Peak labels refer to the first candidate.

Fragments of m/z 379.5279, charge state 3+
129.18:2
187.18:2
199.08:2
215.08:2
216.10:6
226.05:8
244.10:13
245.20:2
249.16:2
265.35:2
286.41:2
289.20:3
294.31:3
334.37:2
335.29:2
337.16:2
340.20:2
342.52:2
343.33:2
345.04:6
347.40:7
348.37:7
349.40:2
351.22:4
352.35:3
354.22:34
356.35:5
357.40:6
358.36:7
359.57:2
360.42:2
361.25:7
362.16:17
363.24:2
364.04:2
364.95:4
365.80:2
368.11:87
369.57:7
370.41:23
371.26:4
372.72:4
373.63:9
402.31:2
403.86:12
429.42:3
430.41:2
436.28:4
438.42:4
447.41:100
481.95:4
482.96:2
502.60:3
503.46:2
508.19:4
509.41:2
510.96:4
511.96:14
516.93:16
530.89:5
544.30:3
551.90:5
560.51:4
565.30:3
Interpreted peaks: 216.10 [a2], 226.05 [b2-H2O or y5-H2O+++], 244.10 [b2], 289.20 [y2], 373.63 [parent-H2O+++], 403.86 [y6++], 436.28 [y3], 447.41 [y7++], 511.96 [y8++], 565.30 [y4]
Peptide: NESLKEFNR 99%
Molecular formula: C48H77N15O17
Calculated monoisotopic mass: 1135.5622 Da
Mass error: -0.3 ppm
Share of listed intensity explained: 34%
Bond coverage: 6 of 8
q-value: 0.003
Protein match: Arginine--tRNA ligase (argS, Q189Q7)
Protein positions: 235-243
Neutral mass: 1135.562 Da
Residues the ladder does not order: L4-K5, N8-R9

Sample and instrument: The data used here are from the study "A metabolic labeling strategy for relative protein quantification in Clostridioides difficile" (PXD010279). The analysed material came from Clostridioides difficile 630. Digestion protease: trypsin. The spectra come from LTQ Orbitrap Velos, and fragmentation was by CID. Fragment masses are of low resolution, good to about 0.5 m/z.